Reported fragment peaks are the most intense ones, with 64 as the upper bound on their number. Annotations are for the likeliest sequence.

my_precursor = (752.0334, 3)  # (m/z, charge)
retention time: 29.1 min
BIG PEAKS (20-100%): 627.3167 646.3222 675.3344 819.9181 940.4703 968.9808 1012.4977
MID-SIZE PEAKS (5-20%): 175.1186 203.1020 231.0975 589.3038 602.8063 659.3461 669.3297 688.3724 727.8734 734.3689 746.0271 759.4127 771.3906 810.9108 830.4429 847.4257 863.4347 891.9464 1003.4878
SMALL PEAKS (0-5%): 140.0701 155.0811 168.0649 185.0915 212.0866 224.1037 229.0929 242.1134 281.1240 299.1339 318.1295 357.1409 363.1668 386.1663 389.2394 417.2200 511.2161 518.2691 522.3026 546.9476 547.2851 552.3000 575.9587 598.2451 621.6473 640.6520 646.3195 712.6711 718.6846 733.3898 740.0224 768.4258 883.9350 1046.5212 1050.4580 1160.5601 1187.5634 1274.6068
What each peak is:
  819.9181 y16^2
  1012.4977 y21^2
  940.4703 y19^2
  675.3344 y21^3
  968.9808 y20^2
  646.3222 y20^3
  203.1020 a2
  863.4347 y17^2
  891.9464 y18^2
  231.0975 b2
  746.0271 precursor-H2O^3
  602.8063 y12^2
  847.4257 y9
  659.3461 y13^2
  1003.4878 y21-H2O^2
  771.3906 y15^2
  810.9108 y16-H2O^2
  727.8734 y14^2
  175.1186 y1
  299.1339 internal SGPG
  598.2451 b7-H2O
  646.3195 y7-NH3
  242.1134 internal SGP
  155.0811 internal GP
  318.1295 b3
  511.2161 b6-H2O
  185.0915 internal SP
  386.1663 internal PSSGG
  357.1409 b4-H2O
  224.1037 internal SGP-H2O
Matches:
- TESGPGSPSHLSNRPSSGGSVTR (very high)
Error: +2.2 ppm
Measured neutral mass: 2253.078 Da
Residues the ladder does not order: T1-E2, S12-R14, P15-T22

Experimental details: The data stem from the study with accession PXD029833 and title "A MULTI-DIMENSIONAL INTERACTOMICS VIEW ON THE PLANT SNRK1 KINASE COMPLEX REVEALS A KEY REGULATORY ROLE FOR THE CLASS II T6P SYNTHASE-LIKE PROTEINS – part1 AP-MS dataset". Material from Arabidopsis thaliana was analysed. Protein cleavage by trypsin.